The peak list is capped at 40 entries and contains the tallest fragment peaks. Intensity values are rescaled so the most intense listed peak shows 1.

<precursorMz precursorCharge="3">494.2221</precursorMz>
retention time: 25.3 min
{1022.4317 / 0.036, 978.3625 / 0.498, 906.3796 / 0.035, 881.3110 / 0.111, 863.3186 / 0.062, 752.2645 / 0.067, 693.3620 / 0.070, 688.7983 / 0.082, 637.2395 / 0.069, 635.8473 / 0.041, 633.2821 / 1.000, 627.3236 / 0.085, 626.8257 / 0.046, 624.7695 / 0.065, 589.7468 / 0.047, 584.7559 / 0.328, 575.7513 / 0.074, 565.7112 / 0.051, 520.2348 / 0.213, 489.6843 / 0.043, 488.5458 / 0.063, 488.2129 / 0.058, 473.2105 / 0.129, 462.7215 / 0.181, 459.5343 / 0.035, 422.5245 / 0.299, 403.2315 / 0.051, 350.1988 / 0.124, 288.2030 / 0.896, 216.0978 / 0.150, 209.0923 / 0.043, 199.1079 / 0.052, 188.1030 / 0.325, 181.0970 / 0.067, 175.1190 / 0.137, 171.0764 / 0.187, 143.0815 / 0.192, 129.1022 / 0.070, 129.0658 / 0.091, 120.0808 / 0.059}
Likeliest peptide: NTPEDCFRDDLR
ID confidence: secure
Modified residues: none | Chemical formula: C60H93N19O23S | Theoretical neutral mass: 1479.6412 Da | Matched intensity: 65% | Bonds covered: 7 of 11 | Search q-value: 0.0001 | Protein match: Uncharacterized protein (Amuc_0326, B2UMW0) | Taxon: Akkermansia muciniphila | Observed mass: 1479.644 Da
What each peak is:
m/z 175.1190: y1+
m/z 288.2030: y2+
m/z 403.2315: y3+
m/z 462.7215: y7++
m/z 520.2348: y8++
m/z 584.7559: y9++
m/z 633.2821: y10++
m/z 422.5245: y10+++
m/z 216.0978: b2+
m/z 1022.4317: y8-NH3+
m/z 575.7513: y9-H2O++
m/z 624.7695: y10-NH3++
m/z 188.1030: a2+
m/z 488.2129: precursor-H2O+++
m/z 488.5458: precursor-NH3+++
m/z 181.0970: internal TP-H2O
m/z 199.1079: internal TP
m/z 120.0808: imm F

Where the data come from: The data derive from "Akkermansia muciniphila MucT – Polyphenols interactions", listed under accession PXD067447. The sample derives from Akkermansia muciniphila ATCC BAA-835. The proteins were cleaved with trypsin. The instrument in this experiment was Orbitrap Exploris 480; ions were fragmented by HCD.